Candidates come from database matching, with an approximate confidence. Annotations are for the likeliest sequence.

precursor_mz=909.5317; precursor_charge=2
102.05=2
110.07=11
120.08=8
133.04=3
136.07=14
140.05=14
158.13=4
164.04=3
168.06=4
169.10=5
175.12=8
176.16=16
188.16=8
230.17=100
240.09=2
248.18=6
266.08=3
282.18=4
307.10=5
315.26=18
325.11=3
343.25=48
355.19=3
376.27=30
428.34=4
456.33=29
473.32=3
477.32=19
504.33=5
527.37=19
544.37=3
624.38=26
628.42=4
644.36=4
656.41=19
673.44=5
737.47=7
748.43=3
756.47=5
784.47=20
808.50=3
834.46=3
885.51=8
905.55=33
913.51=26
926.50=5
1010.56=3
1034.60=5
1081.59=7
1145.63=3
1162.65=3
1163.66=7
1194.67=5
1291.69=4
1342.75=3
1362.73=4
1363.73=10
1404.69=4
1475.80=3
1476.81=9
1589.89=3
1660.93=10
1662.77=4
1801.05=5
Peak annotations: y1 +K[+229.1629] 376.27, y2 +T 477.32, y3 +F 624.38, y4 +I 737.47, y5 +A 808.50, y6 +P 905.55, y7 +E 1034.60, y8 +Q 1162.65, y9 +E 1291.69, y10 +A 1362.73, y11 +L 1475.80, b1 +[+229.1629]-L 343.25, b2 +L 456.33, b3 +A 527.37, b4 +E 656.41, b5 +Q 784.47, b6 +E 913.51, b7 +P 1010.56, b8 +A 1081.59, b9 +I 1194.67, y8-NH3 1145.63, a1 315.26, a2 428.34, a4 628.42, a5 756.47, a6 885.51, internal-PA 169.10, internal-PAI 282.18, immonium E 102.05, immonium F 120.08, intact tag 230.17
Likeliest peptide: [+229.1629]-LLAEQEPAIFTK[+229.1629] (highly likely)
Mods: a TMT 6/10/11-plex tag on the N-terminus and a TMT 6/10/11-plex tag on K12
Elemental formula: C79[13C]8H142N16[15N]2O23
Calculated mass: 1817.0704 Da
Error: -11.9 ppm
Intensity explained: 71%
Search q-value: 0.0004
Organism: Nematostella vectensis

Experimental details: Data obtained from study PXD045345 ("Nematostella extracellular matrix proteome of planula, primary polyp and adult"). Sample origin: Nematostella vectensis. The sample: material: decellularized mesoglea (extracellular matrix). Proteolytic enzyme: trypsin. Source instrument: Q Exactive.